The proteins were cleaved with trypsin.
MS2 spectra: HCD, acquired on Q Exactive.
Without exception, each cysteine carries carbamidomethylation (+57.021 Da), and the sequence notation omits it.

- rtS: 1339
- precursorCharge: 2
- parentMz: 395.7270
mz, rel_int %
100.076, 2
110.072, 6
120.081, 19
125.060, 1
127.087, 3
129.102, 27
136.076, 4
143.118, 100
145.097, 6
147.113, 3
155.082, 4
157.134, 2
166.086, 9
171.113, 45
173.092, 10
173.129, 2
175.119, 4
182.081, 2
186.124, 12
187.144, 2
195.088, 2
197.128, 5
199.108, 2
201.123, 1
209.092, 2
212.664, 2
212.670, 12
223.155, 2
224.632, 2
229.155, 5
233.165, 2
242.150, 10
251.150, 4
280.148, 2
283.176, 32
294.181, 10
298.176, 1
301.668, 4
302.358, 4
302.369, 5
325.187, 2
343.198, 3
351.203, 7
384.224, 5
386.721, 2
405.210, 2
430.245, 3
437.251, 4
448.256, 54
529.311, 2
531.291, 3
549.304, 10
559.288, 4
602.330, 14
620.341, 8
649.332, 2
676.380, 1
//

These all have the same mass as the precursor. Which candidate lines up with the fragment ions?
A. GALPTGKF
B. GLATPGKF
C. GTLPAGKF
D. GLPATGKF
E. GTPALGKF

B. Matched b and y ions per candidate: 5 for A, 10 for B, 3 for C, 5 for D and 3 for E.

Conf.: confident
Explained peaks: y1 at 166.086, y2 at 294.181, y3 at 351.203, y4 at 448.256, y4 2+ at 224.632, y5 at 549.304, y6 at 620.341, b2 at 171.113, b3 at 242.150, b4 at 343.198, y4-H2O at 430.245, y5-H2O at 531.291, y6-H2O at 602.330, y6-H2O 2+ at 301.668, b4-H2O at 325.187, a2 at 143.118, precursor-H2O 2+ at 386.721, internal PG-CO at 127.087, internal AT-CO at 145.097, internal PG at 155.082, internal AT at 173.092, internal GK at 186.124, internal TP at 199.108, internal PGK at 283.176, internal TPGK at 384.224, immonium F at 120.081